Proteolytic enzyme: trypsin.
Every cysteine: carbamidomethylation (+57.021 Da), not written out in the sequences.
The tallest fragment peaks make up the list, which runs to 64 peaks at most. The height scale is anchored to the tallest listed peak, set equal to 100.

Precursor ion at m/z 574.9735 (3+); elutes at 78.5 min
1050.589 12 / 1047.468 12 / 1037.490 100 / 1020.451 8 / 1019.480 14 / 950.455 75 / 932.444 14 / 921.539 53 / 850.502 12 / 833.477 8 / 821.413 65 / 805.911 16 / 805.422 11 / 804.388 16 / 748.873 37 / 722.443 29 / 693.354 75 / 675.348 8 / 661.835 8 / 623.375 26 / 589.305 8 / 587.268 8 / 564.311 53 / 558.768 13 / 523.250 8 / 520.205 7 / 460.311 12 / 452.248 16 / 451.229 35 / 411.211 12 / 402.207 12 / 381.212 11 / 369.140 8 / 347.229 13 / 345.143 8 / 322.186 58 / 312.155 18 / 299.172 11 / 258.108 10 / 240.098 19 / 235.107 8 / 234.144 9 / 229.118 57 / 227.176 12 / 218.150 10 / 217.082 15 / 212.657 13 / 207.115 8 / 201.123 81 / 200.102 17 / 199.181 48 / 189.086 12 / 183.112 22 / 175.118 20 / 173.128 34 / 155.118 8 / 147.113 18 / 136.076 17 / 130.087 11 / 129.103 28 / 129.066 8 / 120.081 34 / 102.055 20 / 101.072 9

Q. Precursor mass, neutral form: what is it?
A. The expression (m/z − 1.00728) × 3 evaluates to 1721.899 Da.

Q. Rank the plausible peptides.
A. ILSSFTDKELHAYAK
Reliability: very strong, 99%
Alternative assignments: nothing close

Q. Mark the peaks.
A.
y1: 147.113
y2: 218.150
y3: 381.212
y4: 452.248
y5: 589.305
y11++: 661.835
y13++: 748.873
y14++: 805.422
b2: 227.176
y1-H2O: 129.103
y1-NH3: 130.087
y2-NH3: 201.123
a2: 199.181
internal LHA: 322.186
internal ELHA: 451.229
Imm-E: 102.055
Imm-F: 120.081
Imm-Y: 136.076
Probable second peptide in the scan: VEAQVYILSK (2+), giving b2 229.118, y2 234.144, y3 347.229, y4 460.311, y5 623.375, y6 722.443, y7 850.502, y8 921.539, y9 1050.589